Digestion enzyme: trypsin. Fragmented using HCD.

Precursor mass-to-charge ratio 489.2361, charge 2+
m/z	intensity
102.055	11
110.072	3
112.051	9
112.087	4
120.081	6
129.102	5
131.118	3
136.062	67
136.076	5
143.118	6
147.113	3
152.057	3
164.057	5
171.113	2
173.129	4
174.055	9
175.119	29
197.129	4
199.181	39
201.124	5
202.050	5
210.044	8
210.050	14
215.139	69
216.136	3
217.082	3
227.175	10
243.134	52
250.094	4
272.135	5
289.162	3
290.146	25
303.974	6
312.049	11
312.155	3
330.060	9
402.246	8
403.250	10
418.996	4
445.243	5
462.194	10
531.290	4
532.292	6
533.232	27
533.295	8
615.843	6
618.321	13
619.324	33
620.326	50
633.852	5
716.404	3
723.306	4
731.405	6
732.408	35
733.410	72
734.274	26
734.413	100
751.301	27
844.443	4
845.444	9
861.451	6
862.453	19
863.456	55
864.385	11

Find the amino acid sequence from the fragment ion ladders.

The neutral mass is 976.458 Da for the 2+ precursor at m/z 489.2361.

y series read C-terminus first; origin at water plus a proton (19.018):
y1 175.119: +156.101 = R
y2 290.146: +115.027 = D
y4 462.194: +172.048 = possibly D + G (order not shown)
y5 533.232: +71.038 = A
y? 751.301: +218.069 = possibly A + M(+15.99), or M + S (order not shown)
y? 864.385: +113.084 = L/I
Beyond the last y ion, up to the whole peptide (MH+): 113.08 = L/I

The b series goes from the N-terminus, and its starting value is a proton (1.007):
b2 227.175: +226.168 = maybe L/I + L/I
b? 445.243: +218.068 = possibly A + M(+15.99), or M + S (order not shown)

Result: LL{218.068}A{172.048}DR, incomplete where a mass is shown. L is written for L/I.

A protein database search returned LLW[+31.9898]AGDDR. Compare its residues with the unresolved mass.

218.068 Da is W[+31.9898], whose residues add up to 218.069.
172.048 Da is GD, whose residues add up to 172.048.
Whole peptide: calculated 976.461 Da, measured 976.458.

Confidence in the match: 0.90
Annotated peaks:
mz,ion
112.09,imm. R-NH3
175.12,y1
199.18,a2
227.18,b2
272.14,y2-H2O
290.15,y2
445.24,b3
462.19,y4
533.23,y5
734.27,y6-NH3
751.30,y6
864.39,y7